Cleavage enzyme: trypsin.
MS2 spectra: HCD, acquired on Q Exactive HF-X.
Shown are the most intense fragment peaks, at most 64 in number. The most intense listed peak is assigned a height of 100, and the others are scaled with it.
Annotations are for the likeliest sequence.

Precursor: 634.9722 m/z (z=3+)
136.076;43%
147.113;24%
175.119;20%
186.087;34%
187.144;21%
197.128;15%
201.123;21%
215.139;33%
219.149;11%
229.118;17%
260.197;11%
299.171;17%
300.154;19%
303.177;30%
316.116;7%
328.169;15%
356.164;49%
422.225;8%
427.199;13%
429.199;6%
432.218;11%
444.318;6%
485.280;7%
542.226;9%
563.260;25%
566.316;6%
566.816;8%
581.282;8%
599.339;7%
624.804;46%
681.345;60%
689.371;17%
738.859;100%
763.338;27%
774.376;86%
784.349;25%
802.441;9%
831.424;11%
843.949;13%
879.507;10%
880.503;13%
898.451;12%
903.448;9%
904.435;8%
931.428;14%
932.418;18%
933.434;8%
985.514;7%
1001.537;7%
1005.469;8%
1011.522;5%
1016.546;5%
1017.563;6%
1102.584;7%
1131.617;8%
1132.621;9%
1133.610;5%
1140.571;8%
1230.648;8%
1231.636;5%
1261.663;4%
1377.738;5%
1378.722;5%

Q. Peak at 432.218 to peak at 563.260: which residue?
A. The gap comes to 131.042. The residue that fits is methionine (M), residue mass 131.040.

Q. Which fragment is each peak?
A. y1 +R 175.119 | y2 +Q 303.177 | y3 +E 432.218 | y4 +M 563.260 | y6 +AE 763.338 | y8 +LE 1005.469 | y9^2 +R 581.282 | y10^2 +S 624.804 | y11^2 +I 681.345 | y12^2 +D 738.859 | y13^2 +A 774.376 | b3 +(pyro)-QML 356.164 | b4 +A 427.199 | b5 +D 542.226 | b8 +ISR 898.451 | b9 +L 1011.522 | b10 +E 1140.571 | a3 328.169 | int IS 201.123 | int DI 229.118 | int LAD 300.154

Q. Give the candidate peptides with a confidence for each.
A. (pyro)-QMLADISRLEAEMEQR - 0.99